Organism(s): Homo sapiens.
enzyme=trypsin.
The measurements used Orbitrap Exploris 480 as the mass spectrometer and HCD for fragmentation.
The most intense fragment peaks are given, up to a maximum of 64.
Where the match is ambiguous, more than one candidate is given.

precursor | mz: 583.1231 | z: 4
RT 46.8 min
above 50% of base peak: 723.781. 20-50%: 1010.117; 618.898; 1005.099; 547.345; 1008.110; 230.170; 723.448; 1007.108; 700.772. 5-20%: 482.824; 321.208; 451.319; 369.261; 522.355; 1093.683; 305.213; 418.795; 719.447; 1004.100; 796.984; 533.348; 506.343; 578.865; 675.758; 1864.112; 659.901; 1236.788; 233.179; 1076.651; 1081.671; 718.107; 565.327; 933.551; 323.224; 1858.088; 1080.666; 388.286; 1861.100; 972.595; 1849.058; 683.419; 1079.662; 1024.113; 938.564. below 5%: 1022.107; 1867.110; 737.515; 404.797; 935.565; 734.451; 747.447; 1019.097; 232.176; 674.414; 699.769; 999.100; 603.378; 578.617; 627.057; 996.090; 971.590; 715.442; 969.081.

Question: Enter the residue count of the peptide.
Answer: 10 amino acid residues.

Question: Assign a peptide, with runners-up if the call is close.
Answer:
- (tmtpro)-K(tmtpro)VQEPQGK(tmtpro)AK(tmtpro) (very strong)

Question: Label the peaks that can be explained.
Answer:
618.90 y6++
547.35 b4++
482.82 b3++
451.32 y1
369.26 b1++
522.36 y2
1093.68 b4
305.21 whole tag
418.80 b2++
796.98 y9++
506.34 y4++
578.87 p-NH3++++
659.90 b6++
1236.79 y6
1076.65 b4-NH3
683.42 y7++
737.52 b1
747.45 y8++
674.41 y7-H2O++
603.38 b8+++
578.62 p-H2O++++
627.06 b9+++
715.44 internal-PQGK(tmtpro)

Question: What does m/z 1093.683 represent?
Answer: The ion b4 gives the peak at m/z 1093.683; it corresponds to the first 4 residues (KVQE), charge 1+.

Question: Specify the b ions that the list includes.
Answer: b1, b2, b3, b4, b6, b8 and b9.